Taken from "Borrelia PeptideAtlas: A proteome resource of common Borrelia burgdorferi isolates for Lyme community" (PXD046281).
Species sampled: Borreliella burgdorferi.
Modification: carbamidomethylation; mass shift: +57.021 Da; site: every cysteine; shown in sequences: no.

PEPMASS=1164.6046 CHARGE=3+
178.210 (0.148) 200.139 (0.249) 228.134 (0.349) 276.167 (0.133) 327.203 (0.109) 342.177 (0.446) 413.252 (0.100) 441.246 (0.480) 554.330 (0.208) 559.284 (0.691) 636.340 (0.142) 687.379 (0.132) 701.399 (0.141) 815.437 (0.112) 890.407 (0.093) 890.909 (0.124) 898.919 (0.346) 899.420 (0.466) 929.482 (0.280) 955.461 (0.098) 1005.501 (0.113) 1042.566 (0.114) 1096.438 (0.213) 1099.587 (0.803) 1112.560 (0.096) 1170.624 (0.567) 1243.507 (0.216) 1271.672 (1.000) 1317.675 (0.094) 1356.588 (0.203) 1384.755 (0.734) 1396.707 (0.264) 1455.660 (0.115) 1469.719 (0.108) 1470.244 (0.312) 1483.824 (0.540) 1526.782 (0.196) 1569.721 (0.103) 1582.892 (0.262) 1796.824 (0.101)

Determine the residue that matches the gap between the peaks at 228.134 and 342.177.
A difference of 114.043 is observed; it matches asparagine (N), residue mass 114.043.

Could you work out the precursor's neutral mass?
The neutral mass is 3490.792 Da, from (m/z − 1.00728) × 3.

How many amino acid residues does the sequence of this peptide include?
Number of residues: 32.

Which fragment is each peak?
- 200.139: a2
- 228.134: b2
- 276.167: y2
- 327.203: int. INV
- 342.177: b3
- 413.252: a4
- 441.246: b4
- 554.330: b5
- 559.284: y5
- 636.340: y12^2
- 687.379: y6
- 701.399: b6
- 815.437: y7
- 890.407: b16-NH3^2
- 890.909: b16-NH3^2 M+1
- 898.919: b16^2
- 899.420: b16^2 M+1
- 929.482: y8
- 955.461: b17^2
- 1005.501: b9-NH3
- 1042.566: y9
- 1099.587: y10
- 1170.624: y11
- 1271.672: y12
- 1384.755: y13
- 1483.824: y14
- 1582.892: y15
- 1796.824: b16

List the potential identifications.
NINVLFGTYKDCANADIVVITAGLNQKPGETR (0.99)

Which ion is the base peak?
m/z 1271.672 corresponds to y12, i.e. the last 12 residues (TAGLNQKPGETR), charge 1+.

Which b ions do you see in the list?
b2, b3, b4, b5, b6, b16 and b17.

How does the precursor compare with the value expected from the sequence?
Calculated m/z 1164.6032 implies an error of +1.2 ppm.